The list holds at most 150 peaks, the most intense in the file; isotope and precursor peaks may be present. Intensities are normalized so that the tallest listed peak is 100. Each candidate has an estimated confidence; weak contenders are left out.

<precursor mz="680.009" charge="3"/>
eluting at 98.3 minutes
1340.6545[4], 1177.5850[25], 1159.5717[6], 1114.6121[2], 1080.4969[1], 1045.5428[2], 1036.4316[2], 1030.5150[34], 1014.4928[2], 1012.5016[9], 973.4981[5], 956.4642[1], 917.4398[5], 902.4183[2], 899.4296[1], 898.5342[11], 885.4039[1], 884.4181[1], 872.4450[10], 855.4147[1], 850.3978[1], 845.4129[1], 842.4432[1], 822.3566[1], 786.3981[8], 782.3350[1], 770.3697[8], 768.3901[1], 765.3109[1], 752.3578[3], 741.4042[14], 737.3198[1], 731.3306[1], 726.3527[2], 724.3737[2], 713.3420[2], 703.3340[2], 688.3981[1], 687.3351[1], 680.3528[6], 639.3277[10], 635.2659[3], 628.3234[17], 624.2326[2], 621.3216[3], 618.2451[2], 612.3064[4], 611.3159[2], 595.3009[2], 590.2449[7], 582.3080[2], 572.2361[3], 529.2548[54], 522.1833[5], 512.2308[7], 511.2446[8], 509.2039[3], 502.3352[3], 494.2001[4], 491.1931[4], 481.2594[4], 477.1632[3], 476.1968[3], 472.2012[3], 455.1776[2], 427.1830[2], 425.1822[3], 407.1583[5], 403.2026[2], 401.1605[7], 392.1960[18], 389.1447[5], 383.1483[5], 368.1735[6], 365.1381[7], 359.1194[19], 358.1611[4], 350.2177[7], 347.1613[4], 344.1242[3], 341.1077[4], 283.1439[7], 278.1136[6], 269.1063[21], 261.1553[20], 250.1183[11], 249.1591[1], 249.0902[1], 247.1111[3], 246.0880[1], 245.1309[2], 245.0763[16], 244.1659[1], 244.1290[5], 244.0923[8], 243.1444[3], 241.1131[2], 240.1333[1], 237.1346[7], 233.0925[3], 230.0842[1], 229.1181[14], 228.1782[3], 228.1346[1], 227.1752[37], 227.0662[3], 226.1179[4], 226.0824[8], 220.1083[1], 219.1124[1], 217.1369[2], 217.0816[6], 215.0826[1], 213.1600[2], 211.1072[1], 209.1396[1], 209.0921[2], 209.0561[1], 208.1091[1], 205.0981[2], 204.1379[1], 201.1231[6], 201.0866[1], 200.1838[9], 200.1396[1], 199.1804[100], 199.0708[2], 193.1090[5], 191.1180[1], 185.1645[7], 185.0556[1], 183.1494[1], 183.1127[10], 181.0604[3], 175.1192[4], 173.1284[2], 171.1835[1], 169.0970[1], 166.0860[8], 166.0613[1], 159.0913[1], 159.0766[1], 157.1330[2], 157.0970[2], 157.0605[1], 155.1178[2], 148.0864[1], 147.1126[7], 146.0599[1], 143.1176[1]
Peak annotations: 147.1126 y1; 261.1553 y2; 392.1960 y3; 529.2548 y4; 628.3234 y5; 741.4042 y6; 872.4450 y7; 973.4981 y8; 1030.5150 y9; 1177.5850 y10; 1340.6545 y11; 227.1752 b2; 243.1444 y2-H2O; 244.1290 y2-NH3; 511.2446 y4-H2O; 512.2308 y4-NH3; 724.3737 y6-NH3; 855.4147 y7-NH3; 956.4642 y8-NH3; 1012.5016 y9-H2O; 1159.5717 y10-H2O; 199.1804 a2; 159.0766 internal GT; 185.1645 internal LV-CO; 201.1231 internal LD-CO; 205.0981 internal FG; 209.1396 internal VH-CO; 213.1600 internal LV; 217.0816 internal DE-CO; 217.1369 internal ML-CO; 226.0824 internal EN-H2O; 227.0662 internal DE-H2O; 229.1181 internal LD; 237.1346 internal VH; 241.1131 internal HM-CO; 244.0923 internal EN; 245.0763 internal DE; 245.1309 internal ML; 250.1183 internal NY-CO; 269.1063 internal HM; 278.1136 internal NY; 341.1077 internal DEN-H2O; 350.2177 internal LVH; 358.1611 internal LDE; 359.1194 internal DEN; 368.1735 internal VHM; 383.1483 internal HMN; 389.1447 internal ENY-H2O; 403.2026 internal GTML; 407.1583 internal ENY; 425.1822 internal NYF; 472.2012 internal LDEN; 481.2594 internal MLVH; 522.1833 internal DENY; 200.1838 a2 isotope; 228.1782 b2 isotope
Leading candidate: ILLDENYFGTMLVHMNK (prob. 0.99)
Molecular formula: C92H144N22O26S2; Calculated monoisotopic mass: 2037.0064 Da; From protein: Phosphate acetyltransferase (pta, A0A0B6AW92); Residues whose order the peaks leave open: L3-N6

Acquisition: The sample was prepared from Priestia megaterium NBRC 15308 = ATCC 14581. Experimental condition: strain: NBRC 15308 (ATCC 14581). Cleavage enzyme: trypsin. Acquisition was done on Q Exactive.